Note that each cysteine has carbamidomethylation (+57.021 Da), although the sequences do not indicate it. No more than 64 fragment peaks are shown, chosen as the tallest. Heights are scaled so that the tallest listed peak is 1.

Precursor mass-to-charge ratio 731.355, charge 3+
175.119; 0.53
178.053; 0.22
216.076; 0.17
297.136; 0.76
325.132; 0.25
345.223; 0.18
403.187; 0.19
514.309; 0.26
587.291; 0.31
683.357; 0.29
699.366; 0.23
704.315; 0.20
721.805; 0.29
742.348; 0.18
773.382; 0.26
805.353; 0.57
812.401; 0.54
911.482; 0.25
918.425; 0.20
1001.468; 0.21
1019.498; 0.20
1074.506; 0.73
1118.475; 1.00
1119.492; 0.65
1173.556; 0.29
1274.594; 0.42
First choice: M[+15.9949]RPSTDTITVM[+31.9898]VENSHGLR
Confidence: medium
Runners-up: MRP[+15.9949]STDTITVM[+31.9898]VENSHGLR, very low
The site of the modification is ambiguous.
Assigned peaks (first sequence): [(175.119, "y1+"), (345.223, "y3+"), (403.187, "b7++"), (587.291, "y10++"), (683.357, "y6+"), (704.315, "b6+"), (805.353, "b7+"), (812.401, "y7+"), (911.482, "y8+"), (918.425, "b8+"), (1001.468, "b9-H2O+"), (1019.498, "b9+"), (1074.506, "y9+"), (1173.556, "y10+"), (1274.594, "y11+")]

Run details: The sample material stems from Homo sapiens. Plasma depleted of six abundant proteins (Hu6 affinity cartridge), short SDS-PAGE migration, single band excised, trypsin digestion, label-free LC-MS/MS on Q Exactive HF. Sample details: material: depleted plasma; time: baseline; treatment: none (pre-treatment); clinical group: axial spondyloarthritis, responder. The proteins were cleaved with trypsin. What were the spectra measured on? Q Exactive HF.